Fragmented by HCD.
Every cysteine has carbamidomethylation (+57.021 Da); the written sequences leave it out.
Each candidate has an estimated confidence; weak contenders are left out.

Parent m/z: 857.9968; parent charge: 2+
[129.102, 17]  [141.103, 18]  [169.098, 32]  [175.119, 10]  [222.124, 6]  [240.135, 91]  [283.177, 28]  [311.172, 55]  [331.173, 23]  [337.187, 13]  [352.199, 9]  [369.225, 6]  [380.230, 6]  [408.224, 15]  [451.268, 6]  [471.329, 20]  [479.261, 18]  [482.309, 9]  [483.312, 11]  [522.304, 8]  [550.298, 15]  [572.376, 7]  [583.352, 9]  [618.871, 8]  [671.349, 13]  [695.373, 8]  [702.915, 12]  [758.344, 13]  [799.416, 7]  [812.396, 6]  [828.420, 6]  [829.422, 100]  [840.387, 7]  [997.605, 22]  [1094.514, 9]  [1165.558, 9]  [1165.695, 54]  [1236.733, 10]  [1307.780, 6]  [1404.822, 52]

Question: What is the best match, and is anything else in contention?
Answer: APAAPAAPAPAEKTPVKK
Estimated probability: 99%
Alternative assignments: none in contention

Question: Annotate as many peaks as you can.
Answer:
240.14 → b3
311.17 → b4
1165.70 → y11
1404.82 → y14
169.10 → b2
283.18 → a4
997.61 → y9
471.33 → y4
141.10 → a2
479.26 → b6
129.10 → y1-H2O
550.30 → b7
408.22 → b5
337.19 → internal PAAP
702.92 → y14++
1236.73 → y12
583.35 → y11++
618.87 → y12++
522.30 → a7
572.38 → y5
222.12 → b3-H2O
1307.78 → y13
380.23 → a5
451.27 → a6

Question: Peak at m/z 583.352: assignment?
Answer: The signal at m/z 583.352 is annotated y11++: the last 11 residues (PAPAEKTPVKK), charge 2+.

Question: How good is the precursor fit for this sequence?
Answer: Calculated m/z 857.9962 implies an error of +0.8 ppm.